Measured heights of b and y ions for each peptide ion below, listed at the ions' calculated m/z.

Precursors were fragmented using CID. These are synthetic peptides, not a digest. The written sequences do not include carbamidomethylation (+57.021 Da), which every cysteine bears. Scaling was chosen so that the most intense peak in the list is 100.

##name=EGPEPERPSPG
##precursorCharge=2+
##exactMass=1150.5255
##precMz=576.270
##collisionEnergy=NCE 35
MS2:
173.092(12) y2
260.124(3) y3
357.177(10) y4
370.190(12) y7^2
398.185(1) b7^2
413.167(11) b4
434.712(2) y8^2
446.712(4) b8^2
483.238(43) y9^2
490.228(11) b9^2
510.219(8) b5
511.749(10) y10^2
513.278(17) y5
538.754(50) b10^2
639.262(3) b6
642.321(5) y6
739.373(100) y7
795.363(6) b7
868.416(3) y8
892.416(2) b8
979.448(7) b9
END

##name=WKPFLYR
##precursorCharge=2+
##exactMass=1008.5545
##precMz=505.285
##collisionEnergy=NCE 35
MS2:
299.671(8) y4^2
315.182(23) b2
348.197(2) y5^2
412.234(3) b3
598.335(1) y4
695.388(100) y5
END

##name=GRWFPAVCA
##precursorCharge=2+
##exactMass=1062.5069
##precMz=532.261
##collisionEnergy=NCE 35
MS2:
250.086(35) y2
349.154(8) y3
407.722(3) b7^2
420.191(1) y4
487.737(100) b8^2
517.244(27) y5
547.278(25) b4
644.330(2) b5
715.367(9) b6
814.436(61) b7
END

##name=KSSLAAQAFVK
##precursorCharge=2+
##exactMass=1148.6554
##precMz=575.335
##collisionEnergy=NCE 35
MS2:
216.134(5) b2
246.181(9) y2
296.676(1) y5^2
303.166(1) b3
343.695(4) b7^2
367.713(1) y7^2
379.214(2) b8^2
393.250(8) y3
416.250(14) b4
424.255(2) y8^2
452.748(4) b9^2
464.287(12) y4
467.771(2) y9^2
487.287(11) b5
502.282(6) b10^2
511.287(5) y10^2
558.325(22) b6
592.345(7) y5
663.382(37) y6
686.383(6) b7
734.420(94) y7
757.420(15) b8
847.504(20) y8
904.489(31) b9
934.536(40) y9
1003.557(54) b10
1021.568(100) y10
END

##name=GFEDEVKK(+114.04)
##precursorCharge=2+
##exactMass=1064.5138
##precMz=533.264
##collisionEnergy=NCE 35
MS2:
205.097(43) b2
261.156(39) y1
334.140(13) b3
389.251(65) y2
403.190(2) b7^2
431.219(36) y6^2
449.167(21) b4
488.319(67) y3
504.753(62) y7^2
578.209(23) b5
617.362(34) y4
677.278(42) b6
732.389(100) y5
805.373(9) b7
861.431(64) y6
END

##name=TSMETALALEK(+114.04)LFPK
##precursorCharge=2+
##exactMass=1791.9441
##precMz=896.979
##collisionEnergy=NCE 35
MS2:
320.127(2) b3
391.234(86) y3
449.170(5) b4
494.795(1) y7^2
504.318(19) y4
530.313(1) y8^2
550.218(4) b5
586.856(7) y9^2
621.255(8) b6
622.374(5) y10^2
645.324(4) b11^2
672.898(8) y11^2
701.866(3) b12^2
734.339(17) b7
737.419(8) y12^2
746.456(57) y5
775.400(2) b13^2
802.939(13) y13^2
805.376(32) b8
823.927(3) b14^2
846.455(6) y14^2
875.499(93) y6
918.460(20) b9
988.583(73) y7
1047.503(23) b10
1059.620(100) y8
1172.704(50) y9
1243.741(20) y10
1289.641(9) b11
1344.789(14) y11
1402.725(64) b12
1473.831(3) y12
1549.793(80) b13
1646.846(3) b14
END

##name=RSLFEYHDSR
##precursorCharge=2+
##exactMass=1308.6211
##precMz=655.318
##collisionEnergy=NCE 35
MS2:
244.140(3) b2
262.151(52) y2
357.224(1) b3
377.178(3) y3
467.233(3) b7^2
477.209(1) y7^2
504.293(2) b4
514.237(3) y4
524.746(8) b8^2
533.751(7) y8^2
568.262(6) b9^2
577.267(4) y9^2
633.336(40) b5
677.300(16) y5
796.399(8) b6
806.343(2) y6
933.458(5) b7
953.411(2) y7
1048.485(100) b8
1066.495(5) y8
1135.517(6) b9
1153.527(10) y9
END

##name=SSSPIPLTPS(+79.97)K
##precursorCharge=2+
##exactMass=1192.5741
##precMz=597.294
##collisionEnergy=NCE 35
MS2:
175.071(5) b2
262.103(4) b3
313.151(20) y5^2
314.111(7) y2
359.156(4) b4
361.678(1) y6^2
411.164(30) y3
418.220(10) y7^2
466.746(33) y8^2
472.240(40) b5
510.262(66) y9^2
512.212(32) y4
553.778(12) y10^2
569.293(47) b6
625.296(3) y5
682.377(7) b7
722.348(100) y6
783.425(28) b8
835.432(5) y7
880.477(2) b9
932.485(39) y8
1019.517(17) y9
1047.476(3) b10
END